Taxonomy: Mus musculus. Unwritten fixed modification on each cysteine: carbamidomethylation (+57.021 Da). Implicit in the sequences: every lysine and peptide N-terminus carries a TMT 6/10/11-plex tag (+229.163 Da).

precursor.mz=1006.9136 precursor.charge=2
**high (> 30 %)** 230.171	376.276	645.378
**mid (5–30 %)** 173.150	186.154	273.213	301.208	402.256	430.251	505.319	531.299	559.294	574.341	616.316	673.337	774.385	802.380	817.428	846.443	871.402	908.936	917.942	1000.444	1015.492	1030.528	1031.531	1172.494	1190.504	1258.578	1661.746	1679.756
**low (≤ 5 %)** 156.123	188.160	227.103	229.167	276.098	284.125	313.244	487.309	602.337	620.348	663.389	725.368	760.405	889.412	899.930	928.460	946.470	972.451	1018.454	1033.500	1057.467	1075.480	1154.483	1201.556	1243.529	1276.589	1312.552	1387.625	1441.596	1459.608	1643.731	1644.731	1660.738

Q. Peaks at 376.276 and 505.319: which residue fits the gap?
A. They sit 129.043 apart, and that matches glutamate (E) (residue mass 129.043).

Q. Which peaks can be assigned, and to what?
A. 376.28 is y1 +K; 505.32 is y2 +E; 301.21 is b1 +A; 430.25 is b2 +E; 559.29 is b3 +E; 616.32 is b4 +G; 673.34 is b5 +G; 802.38 is b6 +E; 487.31 is y2-H2O; 574.34 is y3-H3PO4; 645.38 is y4-H3PO4; 760.41 is y5-H3PO4; 817.43 is y6-H3PO4; 946.47 is y7-H3PO4; 871.40 is b7-H3PO4; 1000.44 is b8-H3PO4; 1057.47 is b9-H3PO4; 1172.49 is b10-H3PO4; 1243.53 is b11-H3PO4; 273.21 is a1; 402.26 is a2; 531.30 is a3; 774.39 is a6; 230.17 is cleaved tag

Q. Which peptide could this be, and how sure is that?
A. AEEGGES(ph)EGDAS(ph)EK
Match probability: 99%

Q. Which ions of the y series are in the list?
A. y1 and y2.